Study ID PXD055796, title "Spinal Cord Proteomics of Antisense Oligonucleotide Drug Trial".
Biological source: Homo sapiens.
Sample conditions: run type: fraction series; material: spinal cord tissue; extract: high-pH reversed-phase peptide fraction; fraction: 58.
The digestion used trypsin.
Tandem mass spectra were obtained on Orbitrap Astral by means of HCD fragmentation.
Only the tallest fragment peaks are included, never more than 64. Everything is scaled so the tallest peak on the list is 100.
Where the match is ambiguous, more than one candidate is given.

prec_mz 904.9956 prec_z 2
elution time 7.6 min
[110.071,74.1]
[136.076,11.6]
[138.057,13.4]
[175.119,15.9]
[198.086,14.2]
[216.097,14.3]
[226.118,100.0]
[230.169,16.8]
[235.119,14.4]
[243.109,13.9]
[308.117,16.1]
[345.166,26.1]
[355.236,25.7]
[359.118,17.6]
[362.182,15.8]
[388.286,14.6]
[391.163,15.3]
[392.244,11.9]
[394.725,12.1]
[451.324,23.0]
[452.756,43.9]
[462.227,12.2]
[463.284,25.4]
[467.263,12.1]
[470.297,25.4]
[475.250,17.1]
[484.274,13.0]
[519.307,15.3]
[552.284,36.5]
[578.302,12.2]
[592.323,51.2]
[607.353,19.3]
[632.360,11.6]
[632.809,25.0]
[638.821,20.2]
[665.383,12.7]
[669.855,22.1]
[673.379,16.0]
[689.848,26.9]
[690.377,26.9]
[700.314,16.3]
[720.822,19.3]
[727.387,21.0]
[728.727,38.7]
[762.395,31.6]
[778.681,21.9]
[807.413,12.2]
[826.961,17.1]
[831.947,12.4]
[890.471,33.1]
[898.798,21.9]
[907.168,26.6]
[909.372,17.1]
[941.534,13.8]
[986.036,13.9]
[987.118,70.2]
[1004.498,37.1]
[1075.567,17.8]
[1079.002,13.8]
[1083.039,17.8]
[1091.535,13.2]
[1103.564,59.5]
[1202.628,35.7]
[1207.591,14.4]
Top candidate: (tmtpro)-VDQDQNVVHPQLL
Conf.: very high, 99%
Chemical formula: C73[13C]7H130N20[15N]2O25 | Bond coverage: 6 of 12 | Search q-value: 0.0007 | Organism: Homo sapiens | Precursor neutral mass: 1807.977 Da | Peptide ends: one end was not made by the enzyme
Ion assignments: y4 = 470.30, y5 = 607.35, b2 = 519.31, b4 = 762.40, b6 = 1004.50, b7 = 1103.56, b8 = 1202.63, y3-H2O = 355.24, a7 = 1075.57, internal-DQD = 359.12, imm(H) = 110.07